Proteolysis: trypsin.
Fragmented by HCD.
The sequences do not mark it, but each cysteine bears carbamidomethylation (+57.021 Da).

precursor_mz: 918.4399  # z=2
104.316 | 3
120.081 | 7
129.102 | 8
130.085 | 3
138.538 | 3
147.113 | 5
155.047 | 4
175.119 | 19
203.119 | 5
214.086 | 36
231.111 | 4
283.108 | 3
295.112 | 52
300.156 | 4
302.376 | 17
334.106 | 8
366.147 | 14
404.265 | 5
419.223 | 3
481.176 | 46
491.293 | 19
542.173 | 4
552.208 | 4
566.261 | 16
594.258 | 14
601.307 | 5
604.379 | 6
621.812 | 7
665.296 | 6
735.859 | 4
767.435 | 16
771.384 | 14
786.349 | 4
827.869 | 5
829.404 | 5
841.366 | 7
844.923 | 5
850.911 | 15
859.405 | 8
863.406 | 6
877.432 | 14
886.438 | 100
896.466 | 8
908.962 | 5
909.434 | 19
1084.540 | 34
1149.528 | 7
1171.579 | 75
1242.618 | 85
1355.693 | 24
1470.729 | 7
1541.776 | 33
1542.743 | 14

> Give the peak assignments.
| m/z | ion |
|---|---|
| 175.12 | y1 +R |
| 404.27 | y3 +TK |
| 491.29 | y4 +S |
| 604.38 | y5 +L |
| 767.44 | y6 +Y |
| 1084.54 | y9 +GME |
| 1171.58 | y10 +S |
| 1242.62 | y11 +A |
| 621.81 | y11 2+ |
| 1355.69 | y12 +I |
| 1470.73 | y13 +D |
| 735.86 | y13 2+ |
| 1541.78 | y14 +A |
| 771.38 | y14 2+ |
| 295.11 | b2 +FM[+15.9949] |
| 366.15 | b3 +A |
| 481.18 | b4 +D |
| 594.26 | b5 +I |
| 665.30 | b6 +A |
| 231.11 | b2-CH4SO |
| 566.26 | a5 |
| 886.44 | precursor-CH4SO 2+ |
| 909.43 | precursor-H2O 2+ |
| 300.16 | ADI internal |
| 334.11 | M[+15.9949]AD internal |
| 120.08 | immonium F |

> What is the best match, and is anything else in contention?
1. FM[+15.9949]ADIASGMEYLSTKR - firm, 99%